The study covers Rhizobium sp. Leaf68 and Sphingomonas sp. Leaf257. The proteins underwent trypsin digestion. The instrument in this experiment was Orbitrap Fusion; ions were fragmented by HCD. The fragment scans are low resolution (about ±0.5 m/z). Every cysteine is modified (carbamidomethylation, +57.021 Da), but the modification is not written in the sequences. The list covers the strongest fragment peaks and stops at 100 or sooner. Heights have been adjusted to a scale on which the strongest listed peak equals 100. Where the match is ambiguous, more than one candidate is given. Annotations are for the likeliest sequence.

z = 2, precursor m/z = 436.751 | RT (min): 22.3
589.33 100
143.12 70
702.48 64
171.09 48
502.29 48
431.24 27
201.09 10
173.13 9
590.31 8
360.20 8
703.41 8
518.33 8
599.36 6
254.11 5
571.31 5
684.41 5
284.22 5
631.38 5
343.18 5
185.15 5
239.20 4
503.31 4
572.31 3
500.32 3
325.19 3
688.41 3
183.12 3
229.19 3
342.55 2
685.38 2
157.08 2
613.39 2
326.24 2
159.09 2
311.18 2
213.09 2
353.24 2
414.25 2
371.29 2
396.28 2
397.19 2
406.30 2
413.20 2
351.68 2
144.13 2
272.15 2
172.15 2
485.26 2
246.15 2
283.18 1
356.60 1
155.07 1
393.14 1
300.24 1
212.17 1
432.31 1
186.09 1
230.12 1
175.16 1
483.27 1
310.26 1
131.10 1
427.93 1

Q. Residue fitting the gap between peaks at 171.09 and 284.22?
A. Between the peaks lies a gap of 113.13, matching leucine or isoleucine (L/I), for which the residue mass is 113.08.

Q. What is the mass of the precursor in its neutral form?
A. The expression (m/z − 1.00728) × 2 evaluates to 871.487 Da.

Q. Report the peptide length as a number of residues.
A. Its length is 9 residues.

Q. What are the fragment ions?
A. 589.33 [y6] | 143.12 [a2] | 702.48 [y7] | 171.09 [b2] | 502.29 [y5] | 431.24 [y4] | 590.31 [y6 iso1] | 360.20 [y3] | 703.41 [y7 iso1] | 599.36 [a7] | 571.31 [y6-H2O] | 684.41 [y7-H2O] | 284.22 [b3] | 503.31 [y5 iso1] | 229.19 [y2-NH3] | 353.24 [b4-H2O] | 432.31 [y4 iso1]

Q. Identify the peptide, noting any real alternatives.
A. AVLSAANRA (0.99)